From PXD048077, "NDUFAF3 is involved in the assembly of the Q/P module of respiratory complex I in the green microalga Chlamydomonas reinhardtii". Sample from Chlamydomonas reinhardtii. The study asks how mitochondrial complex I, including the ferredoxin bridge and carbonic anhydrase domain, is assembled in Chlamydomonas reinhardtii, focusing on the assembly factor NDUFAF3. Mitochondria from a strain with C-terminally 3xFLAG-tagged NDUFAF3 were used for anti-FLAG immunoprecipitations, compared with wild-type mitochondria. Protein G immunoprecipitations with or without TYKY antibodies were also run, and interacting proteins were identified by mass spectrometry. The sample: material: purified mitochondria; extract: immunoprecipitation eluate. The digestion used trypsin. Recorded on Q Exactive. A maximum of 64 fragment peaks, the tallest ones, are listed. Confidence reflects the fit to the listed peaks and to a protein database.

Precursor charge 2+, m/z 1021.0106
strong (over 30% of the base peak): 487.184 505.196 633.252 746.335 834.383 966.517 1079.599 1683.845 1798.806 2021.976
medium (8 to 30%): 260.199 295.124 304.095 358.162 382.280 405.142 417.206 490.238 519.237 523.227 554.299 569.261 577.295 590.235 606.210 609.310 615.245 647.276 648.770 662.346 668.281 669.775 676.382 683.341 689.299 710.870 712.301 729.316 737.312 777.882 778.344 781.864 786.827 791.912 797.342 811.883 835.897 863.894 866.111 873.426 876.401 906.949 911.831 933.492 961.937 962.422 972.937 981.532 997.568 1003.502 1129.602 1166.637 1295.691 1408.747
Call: DLEM[+15.9949]QIESLTEELAYLK
Confidence in the match: confident, 99%
Calculated mass: 2039.9973 Da | Precursor mass error: +4.6 ppm | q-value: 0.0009 | From protein: Keratin, type I cytoskeletal 10 (KRT10, P13645) | Protein positions: 268-284 | Organism: Homo sapiens | Observed mass: 2040.007 Da
Assigned peaks: 260.199 = y(2); 358.162 = b(3); 405.142 = int EM[+15.9949]Q; 487.184 = b(4)-H2O; 505.196 = b(4); 569.261 = b(5)-CH4SO; 615.245 = b(5)-H2O; 633.252 = b(5); 729.316 = b(6)-NH3; 746.335 = b(6); 906.949 = y(15)^2; 962.422 = b(8); 966.517 = y(8); 1079.599 = y(9); 1166.637 = y(10); 1295.691 = y(11); 1408.747 = y(12); 1683.845 = y(14)